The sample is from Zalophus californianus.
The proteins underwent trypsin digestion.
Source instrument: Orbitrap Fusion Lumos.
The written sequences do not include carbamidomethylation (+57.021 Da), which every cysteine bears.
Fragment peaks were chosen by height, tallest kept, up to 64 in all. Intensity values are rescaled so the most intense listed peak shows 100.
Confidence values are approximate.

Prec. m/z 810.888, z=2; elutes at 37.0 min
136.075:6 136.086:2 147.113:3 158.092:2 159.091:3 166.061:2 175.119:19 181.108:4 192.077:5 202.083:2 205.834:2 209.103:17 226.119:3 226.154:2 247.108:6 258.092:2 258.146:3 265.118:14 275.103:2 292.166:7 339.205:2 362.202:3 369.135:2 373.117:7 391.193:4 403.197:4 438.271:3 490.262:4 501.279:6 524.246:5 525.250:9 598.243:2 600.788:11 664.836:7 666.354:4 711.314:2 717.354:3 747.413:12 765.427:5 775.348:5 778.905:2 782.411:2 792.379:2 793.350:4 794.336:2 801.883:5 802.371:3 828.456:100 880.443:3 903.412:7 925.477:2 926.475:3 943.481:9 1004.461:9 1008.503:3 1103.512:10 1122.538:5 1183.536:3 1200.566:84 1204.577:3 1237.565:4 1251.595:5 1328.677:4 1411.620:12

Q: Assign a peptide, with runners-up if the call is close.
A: EYKPCDPQLVSER (prob. 99%)

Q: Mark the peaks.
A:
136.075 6 immonium Y
136.086 2 ?
147.113 3 ?
158.092 2 y1-NH3
159.091 3 ?
166.061 2 ?
175.119 19 y1
181.108 4 ?
192.077 5 ?
202.083 2 ?
205.834 2 ?
209.103 17 ?
226.119 3 internal-PQ
226.154 2 internal-KP
247.108 6 ?
258.092 2 internal-PC
258.146 3 ?
265.118 14 a2
275.103 2 b2-H2O
292.166 7 internal-YK
339.205 2 ?
362.202 3 ?
369.135 2 ?
373.117 7 internal-PCD
391.193 4 y3
403.197 4 b3-H2O
438.271 3 internal-PQLV
490.262 4 y4
501.279 6 ?
524.246 5 ?
525.250 9 ?
598.243 2 ?
600.788 11 y10++
664.836 7 y11++
666.354 4 ?
711.314 2 internal-PCDPQL
717.354 3 ?
747.413 12 ?
765.427 5 ?
775.348 5 ?
778.905 2 ?
782.411 2 ?
792.379 2 ?
793.350 4 ?
794.336 2 ?
801.883 5 precursor-H2O++
802.371 3 precursor-NH3++
828.456 100 y7
880.443 3 ?
903.412 7 ?
925.477 2 y8-H2O
926.475 3 y8-H2O 13C
943.481 9 y8
1004.461 9 ?
1008.503 3 ?
1103.512 10 y9
1122.538 5 ?
1183.536 3 y10-NH3
1200.566 84 y10
1204.577 3 ?
1237.565 4 ?
1251.595 5 ?
1328.677 4 ?
1411.620 12 ?

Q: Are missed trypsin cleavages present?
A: No site was missed.

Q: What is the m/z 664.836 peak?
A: The peak at m/z 664.836 is assigned to y11++, which represents the last 11 residues (KPCDPQLVSER), charge 2+.

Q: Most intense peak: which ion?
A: For m/z 828.456, the assignment is y7: the last 7 residues (PQLVSER), charge 1+.